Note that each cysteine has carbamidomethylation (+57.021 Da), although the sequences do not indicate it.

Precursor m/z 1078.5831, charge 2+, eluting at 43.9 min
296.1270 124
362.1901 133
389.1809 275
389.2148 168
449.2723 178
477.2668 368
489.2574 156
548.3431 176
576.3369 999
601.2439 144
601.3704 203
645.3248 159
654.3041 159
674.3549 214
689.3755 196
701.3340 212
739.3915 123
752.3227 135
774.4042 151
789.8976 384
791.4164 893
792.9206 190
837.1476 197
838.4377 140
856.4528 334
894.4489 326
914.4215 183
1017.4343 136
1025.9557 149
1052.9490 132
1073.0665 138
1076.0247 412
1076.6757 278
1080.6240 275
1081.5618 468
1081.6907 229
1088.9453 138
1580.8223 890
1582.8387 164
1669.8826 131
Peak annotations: 389.2148 is y3; 601.3704 is y5; 1580.8223 is y15; 477.2668 is b4; 576.3369 is b5; 449.2723 is a4; 548.3431 is a5
Shortlist:
1. SILYVPPVSPSGKDDIVNQK 60%
Measured neutral mass: 2155.152 Da

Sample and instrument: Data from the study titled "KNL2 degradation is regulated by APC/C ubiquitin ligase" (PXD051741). The sample originates from Arabidopsis thaliana. Sample details: extract: IgG bead affinity purification, in-gel tryptic digest. The proteins had been digested by trypsin. The measurements were made on maXis.